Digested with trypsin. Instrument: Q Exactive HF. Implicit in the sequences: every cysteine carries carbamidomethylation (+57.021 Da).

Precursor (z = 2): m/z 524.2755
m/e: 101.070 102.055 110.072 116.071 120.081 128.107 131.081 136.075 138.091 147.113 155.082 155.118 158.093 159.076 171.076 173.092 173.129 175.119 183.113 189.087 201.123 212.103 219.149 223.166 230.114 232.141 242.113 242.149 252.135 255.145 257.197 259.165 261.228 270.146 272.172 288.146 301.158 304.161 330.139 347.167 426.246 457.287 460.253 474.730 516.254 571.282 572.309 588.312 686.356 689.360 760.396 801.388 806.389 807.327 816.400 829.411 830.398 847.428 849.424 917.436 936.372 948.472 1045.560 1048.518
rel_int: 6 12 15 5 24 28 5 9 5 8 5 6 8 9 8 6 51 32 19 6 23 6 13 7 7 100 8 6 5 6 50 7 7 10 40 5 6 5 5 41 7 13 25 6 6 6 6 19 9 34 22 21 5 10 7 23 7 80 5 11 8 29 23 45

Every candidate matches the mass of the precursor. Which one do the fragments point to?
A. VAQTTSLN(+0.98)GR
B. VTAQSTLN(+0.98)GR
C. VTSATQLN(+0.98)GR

Final answer: C, VTSATQLN(+0.98)GR. Matched fragment ions of the b and y series: 6 for A, 8 for B and 10 for C.

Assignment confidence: secure, 99%
Marked peaks: 101.070: Imm-Q, 131.081: int SA-28, 155.082: int AT-18, 158.093: y1-17, 159.076: int SA, 171.076: int TS-18, 173.092: int AT, 173.129: a2, 175.119: y1, 183.113: b2-18, 189.087: int TS, 201.123: b2, 212.103: int TQ-18, 230.114: int TQ, 232.141: y2, 242.149: int QL, 270.146: b3-18, 330.139: y3-17, 347.167: y3, 460.253: y4, 588.312: y5, 689.360: y6, 760.396: y7, 829.411: y8-18, 830.398: y8-17, 847.428: y8, 948.472: y9